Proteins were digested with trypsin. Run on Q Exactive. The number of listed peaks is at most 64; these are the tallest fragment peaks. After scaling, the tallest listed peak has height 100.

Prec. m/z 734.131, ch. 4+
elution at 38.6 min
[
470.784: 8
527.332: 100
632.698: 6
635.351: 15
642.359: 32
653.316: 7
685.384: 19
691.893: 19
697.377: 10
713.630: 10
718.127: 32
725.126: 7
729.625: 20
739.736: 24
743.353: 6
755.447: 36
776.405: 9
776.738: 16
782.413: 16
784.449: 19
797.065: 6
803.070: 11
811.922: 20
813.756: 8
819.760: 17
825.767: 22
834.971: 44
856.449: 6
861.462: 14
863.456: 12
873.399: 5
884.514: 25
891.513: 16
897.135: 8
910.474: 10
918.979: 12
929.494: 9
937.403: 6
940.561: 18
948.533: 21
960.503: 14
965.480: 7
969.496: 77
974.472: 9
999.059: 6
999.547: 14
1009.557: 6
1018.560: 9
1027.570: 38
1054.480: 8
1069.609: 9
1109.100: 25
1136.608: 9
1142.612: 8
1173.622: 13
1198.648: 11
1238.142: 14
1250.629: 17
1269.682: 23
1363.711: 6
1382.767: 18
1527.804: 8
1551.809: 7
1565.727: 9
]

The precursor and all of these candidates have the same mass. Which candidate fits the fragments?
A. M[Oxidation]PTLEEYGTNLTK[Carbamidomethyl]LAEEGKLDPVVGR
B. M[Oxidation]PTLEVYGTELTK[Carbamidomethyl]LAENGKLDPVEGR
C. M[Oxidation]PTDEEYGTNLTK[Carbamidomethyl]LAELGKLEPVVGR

Choice A, M[Oxidation]PTLEEYGTNLTK[Carbamidomethyl]LAEEGKLDPVVGR.

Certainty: very likely, 90%
Labelled peaks:
- y(9) 2+, 470.78
- y(5), 527.33
- y(17) 3+, 632.70
- y(12) 2+, 635.35
- y(6), 642.36
- b(6)-CH4SO, 653.32
- y(19) 3+, 685.38
- y(13) 2+, 691.89
- y(25) 4+, 697.38
- precursor-CH4SO 4+, 718.13
- precursor-H2O 4+, 729.63
- y(20) 3+, 739.74
- y(7), 755.45
- y(14) 2+, 784.45
- b(21) 3+, 803.07
- y(22) 3+, 825.77
- y(15) 2+, 834.97
- y(23) 3+, 863.46
- b(8)-CH4SO, 873.40
- y(16) 2+, 891.51
- y(24) 3+, 897.14
- y(25) 3+, 929.49
- b(8), 937.40
- y(9), 940.56
- y(17) 2+, 948.53
- y(18) 2+, 999.06
- y(19)-H2O 2+, 1018.56
- y(19) 2+, 1027.57
- y(10), 1069.61
- y(20) 2+, 1109.10
- y(21) 2+, 1173.62
- y(11), 1198.65
- y(22) 2+, 1238.14
- y(12), 1269.68
- y(13), 1382.77